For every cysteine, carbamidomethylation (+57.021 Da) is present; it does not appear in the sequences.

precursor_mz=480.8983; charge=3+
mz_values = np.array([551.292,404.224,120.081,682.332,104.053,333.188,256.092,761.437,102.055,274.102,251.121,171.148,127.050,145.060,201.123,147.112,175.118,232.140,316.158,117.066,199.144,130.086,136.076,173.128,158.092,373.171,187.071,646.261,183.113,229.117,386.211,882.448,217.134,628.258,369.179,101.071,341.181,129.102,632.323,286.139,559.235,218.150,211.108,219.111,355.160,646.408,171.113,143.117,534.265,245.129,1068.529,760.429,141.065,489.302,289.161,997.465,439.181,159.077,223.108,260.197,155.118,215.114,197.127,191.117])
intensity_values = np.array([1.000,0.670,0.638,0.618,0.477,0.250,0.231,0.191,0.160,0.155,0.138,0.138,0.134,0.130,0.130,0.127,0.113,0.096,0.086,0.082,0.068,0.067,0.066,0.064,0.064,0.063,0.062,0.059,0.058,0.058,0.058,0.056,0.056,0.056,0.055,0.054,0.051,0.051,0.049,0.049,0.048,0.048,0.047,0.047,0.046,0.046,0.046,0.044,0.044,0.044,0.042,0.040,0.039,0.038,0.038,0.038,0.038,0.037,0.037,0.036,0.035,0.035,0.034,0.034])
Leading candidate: GSEVADSIMFATGR (99%)
Modifications: none
Elemental formula: C60H97N17O22S
Precursor error: +1.1 ppm
Bonds covered: 12 of 13
Residues the ladder does not order: G1-S2
Identified fragments: 102.055 is imm E | 104.053 is imm M | 117.066 is a2 | 120.081 is imm F | 127.050 is b2-H2O | 141.065 is int. TG-H2O | 143.117 is int. VA-CO | 145.060 is b2 | 158.092 is y1-NH3 | 159.077 is int. TG | 171.113 is int. VA | 173.128 is int. SI-CO | 175.118 is y1 | 183.113 is int. SI-H2O | 187.071 is int. AD | 191.117 is int. FA-CO | 201.123 is int. SI | 211.108 is int. EV-H2O | 215.114 is y2-NH3 | 219.111 is int. FA | 229.117 is int. EV | 232.140 is y2 | 245.129 is int. IM | 256.092 is b3-H2O | 274.102 is b3 | 286.139 is int. VAD | 316.158 is y3-NH3 | 333.188 is y3 | 355.160 is b4-H2O | 373.171 is b4 | 386.211 is y4-H2O | 404.224 is y4 | 534.265 is y5-NH3 | 551.292 is y5 | 559.235 is b6 | 628.258 is b7-H2O | 646.261 is b7 | 682.332 is y6 | 882.448 is y8 | 997.465 is y9

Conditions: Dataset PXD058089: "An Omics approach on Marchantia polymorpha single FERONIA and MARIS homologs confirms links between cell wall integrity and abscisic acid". This sample is of Marchantia polymorpha origin. Conditions of this sample: run type: fraction series; material: thallus with rhizoids; pooled conditions: Tak-1, Tak-2, Mpfer-1, Mpmri-1; extract: strong cation exchange fractionation; fraction: SCX fraction 5. The proteins were cleaved with trypsin. Fragment spectra were generated by HCD and measured on Q Exactive Plus.